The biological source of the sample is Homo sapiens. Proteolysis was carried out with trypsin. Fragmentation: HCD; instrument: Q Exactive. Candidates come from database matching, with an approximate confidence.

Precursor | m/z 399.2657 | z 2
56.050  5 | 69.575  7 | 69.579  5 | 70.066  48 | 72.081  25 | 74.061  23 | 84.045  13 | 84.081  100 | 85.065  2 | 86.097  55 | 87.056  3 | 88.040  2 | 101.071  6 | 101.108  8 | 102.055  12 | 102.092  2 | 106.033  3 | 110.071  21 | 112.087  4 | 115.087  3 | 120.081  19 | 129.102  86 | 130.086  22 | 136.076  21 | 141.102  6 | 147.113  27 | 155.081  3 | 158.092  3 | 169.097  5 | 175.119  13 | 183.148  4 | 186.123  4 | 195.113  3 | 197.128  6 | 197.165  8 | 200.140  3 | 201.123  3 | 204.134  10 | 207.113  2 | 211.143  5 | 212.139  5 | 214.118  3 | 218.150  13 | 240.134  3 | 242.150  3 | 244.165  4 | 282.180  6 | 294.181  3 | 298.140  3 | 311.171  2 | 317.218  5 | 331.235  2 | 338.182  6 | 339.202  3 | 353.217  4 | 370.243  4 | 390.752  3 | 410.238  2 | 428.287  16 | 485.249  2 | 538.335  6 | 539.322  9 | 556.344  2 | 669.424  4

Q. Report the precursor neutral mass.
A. Neutral mass: 796.517 Da; formula: (m/z − 1.00728) × 2.

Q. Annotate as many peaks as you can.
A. 84.08 is imm. K-NH3, 129.10 is y1-H2O, 86.10 is imm. L/I, 70.07 is imm. P, 147.11 is y1, 130.09 is y1-NH3, 428.29 is y4, 84.05 is imm. Q-NH3, 218.15 is y2, 539.32 is y5-NH3, 101.11 is a1, 101.07 is imm. Q, 282.18 is b5-NH3++, 353.22 is b3-NH3, 370.24 is b3, 669.42 is y6, 200.14 is y2-H2O, 390.75 is precursor-NH3++, 201.12 is y2-NH3, 339.20 is internal-IQP, 410.24 is internal-QPLA, 556.34 is y5, 331.24 is y3

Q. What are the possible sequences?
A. KIQPLAK - 99%

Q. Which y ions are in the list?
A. y1, y2, y3, y4, y5 and y6.

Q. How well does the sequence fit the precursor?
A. The mass error is -0.3 ppm, as the calculated m/z is 399.2658.

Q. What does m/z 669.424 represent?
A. The ion y6 accounts for m/z 669.424: the last 6 residues (IQPLAK), charge 1+.